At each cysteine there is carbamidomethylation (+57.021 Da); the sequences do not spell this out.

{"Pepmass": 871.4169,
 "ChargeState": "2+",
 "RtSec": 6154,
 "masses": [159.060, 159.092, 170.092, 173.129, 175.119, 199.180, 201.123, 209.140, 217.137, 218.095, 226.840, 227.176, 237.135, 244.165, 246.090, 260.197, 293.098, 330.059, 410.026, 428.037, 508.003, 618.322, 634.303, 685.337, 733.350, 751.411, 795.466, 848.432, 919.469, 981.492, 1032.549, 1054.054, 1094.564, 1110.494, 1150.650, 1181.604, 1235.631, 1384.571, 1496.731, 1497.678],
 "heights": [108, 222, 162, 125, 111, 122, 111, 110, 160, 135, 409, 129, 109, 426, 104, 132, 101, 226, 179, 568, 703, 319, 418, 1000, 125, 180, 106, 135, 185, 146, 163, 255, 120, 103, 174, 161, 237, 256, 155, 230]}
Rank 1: NMSDLSLETTLFNEK, 0.90
Modifications: none; Chemical formula: C74H120N18O28S; Calculated monoisotopic mass: 1740.8240 Da; Cleavages seen: 5 of 14; Protein match: L-lactate dehydrogenase (lldD, Q8XDF7); Protein's organism: Escherichia coli; Neutral mass: 1740.819 Da; Residues the ladder does not order: N1-M2, S3-L5, E8-T9, T10-K15
Ions assigned: 218.095 a2+, 246.090 b2+, 751.411 y6+, 981.492 y8+, 1094.564 y9+, 1181.604 y10+, 1496.731 y13+

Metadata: The sample comes from Escherichia coli. Experimental condition: material: cells. Enzyme used for proteolysis: trypsin. Fragmentation = HCD.